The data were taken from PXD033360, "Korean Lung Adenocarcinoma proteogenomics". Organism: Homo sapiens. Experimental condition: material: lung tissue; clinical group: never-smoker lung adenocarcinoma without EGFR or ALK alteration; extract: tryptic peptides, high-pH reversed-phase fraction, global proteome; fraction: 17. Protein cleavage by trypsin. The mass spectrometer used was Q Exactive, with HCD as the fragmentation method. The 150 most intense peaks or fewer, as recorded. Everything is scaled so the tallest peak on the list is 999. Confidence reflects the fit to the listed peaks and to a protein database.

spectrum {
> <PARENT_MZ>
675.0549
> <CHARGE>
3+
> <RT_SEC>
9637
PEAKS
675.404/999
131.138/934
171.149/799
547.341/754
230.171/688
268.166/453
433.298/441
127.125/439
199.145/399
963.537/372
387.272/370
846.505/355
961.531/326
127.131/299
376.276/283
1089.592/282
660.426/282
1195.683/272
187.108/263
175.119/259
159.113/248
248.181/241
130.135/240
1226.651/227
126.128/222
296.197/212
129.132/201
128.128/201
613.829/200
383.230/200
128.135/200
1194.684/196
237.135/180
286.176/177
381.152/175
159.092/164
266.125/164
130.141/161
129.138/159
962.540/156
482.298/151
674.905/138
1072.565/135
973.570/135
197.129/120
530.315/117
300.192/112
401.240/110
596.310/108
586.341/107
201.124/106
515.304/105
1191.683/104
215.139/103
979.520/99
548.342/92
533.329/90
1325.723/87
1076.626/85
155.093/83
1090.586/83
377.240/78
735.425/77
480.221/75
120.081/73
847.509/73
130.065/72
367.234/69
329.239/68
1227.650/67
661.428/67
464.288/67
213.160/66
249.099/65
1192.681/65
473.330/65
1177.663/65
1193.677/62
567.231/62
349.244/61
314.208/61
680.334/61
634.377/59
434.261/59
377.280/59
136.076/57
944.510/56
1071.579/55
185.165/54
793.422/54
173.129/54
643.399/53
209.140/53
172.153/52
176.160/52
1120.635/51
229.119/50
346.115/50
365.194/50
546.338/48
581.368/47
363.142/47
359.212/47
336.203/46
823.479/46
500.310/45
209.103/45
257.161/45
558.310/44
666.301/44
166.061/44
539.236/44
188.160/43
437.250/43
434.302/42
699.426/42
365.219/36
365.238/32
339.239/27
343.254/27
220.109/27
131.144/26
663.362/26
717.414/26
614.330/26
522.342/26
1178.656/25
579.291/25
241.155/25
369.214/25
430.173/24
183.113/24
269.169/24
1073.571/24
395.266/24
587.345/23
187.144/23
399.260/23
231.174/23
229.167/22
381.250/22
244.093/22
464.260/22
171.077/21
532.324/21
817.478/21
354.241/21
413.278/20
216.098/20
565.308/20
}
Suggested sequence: VVSVLTVVHQDWLNGK[+229.1629]
Match probability: 99%
Modifications: a TMT 6/10/11-plex tag on K16 | Bonds covered: 11 of 15 | From protein: Immunoglobulin heavy constant gamma 2 (IGHG2, P01859) | Neutral mass: 2022.143 Da | Residues whose order the peaks leave open: V4-V7
Explained peaks: 126.128 = tag reporter, 127.125 = tag reporter, 127.131 = tag reporter, 128.128 = tag reporter, 128.135 = tag reporter, 129.132 = tag reporter, 129.138 = tag reporter, 130.135 = tag reporter, 130.141 = tag reporter, 131.138 = tag reporter, 131.144 = tag reporter, 159.092 = imm W, 159.113 = int. VS-CO, 171.149 = a2, 172.153 = a2 iso1, 173.129 = int. TV-CO, 183.113 = int. TV-H2O, 185.165 = int. VL-CO, 187.108 = int. VS, 187.144 = int. LT-CO, 197.129 = int. LT-H2O, 199.145 = b2, 201.124 = int. TV, 209.140 = int. VH-CO, 213.160 = int. VL, 215.139 = int. LT, 216.098 = int. QD-CO, 230.171 = tag ion, 231.174 = tag ion iso1, 237.135 = int. VH, 244.093 = int. QD, 266.125 = int. HQ, 268.166 = b3-H2O, 269.169 = b3-H2O iso1, 286.176 = b3, 296.197 = int. VLT-H2O, 300.192 = int. SVL, 314.208 = int. VLT, 336.203 = int. VVH, 365.194 = int. VHQ, 367.234 = b4-H2O, 376.276 = y1, 377.280 = y1 iso1, 381.152 = int. HQD, 399.260 = int. VSVL, 401.240 = int. SVLT, 413.278 = int. VLTV, 430.173 = int. QDW, 433.298 = y2, 434.302 = y2 iso1, 437.250 = int. TVVH, 464.260 = int. VVHQ, 480.221 = int. VHQD, 530.315 = y3-NH3, 547.341 = y3, 548.342 = y3 iso1, 567.231 = int. HQDW, 581.368 = b6-H2O, 613.829 = y8^2+, 614.330 = y8^2+ iso1, 643.399 = y4-NH3, 660.426 = y4, 661.428 = y4 iso1, 663.362 = y9^2+, 846.505 = y5, 847.509 = y5 iso1, 944.510 = y6-NH3, 961.531 = y6, 962.540 = y6 iso1, 1071.579 = y7-H2O, 1072.565 = y7-NH3, 1073.571 = y7-NH3 iso1, 1089.592 = y7, 1177.663 = b11, 1178.656 = b11 iso1, 1226.651 = y8, 1227.650 = y8 iso1, 1325.723 = y9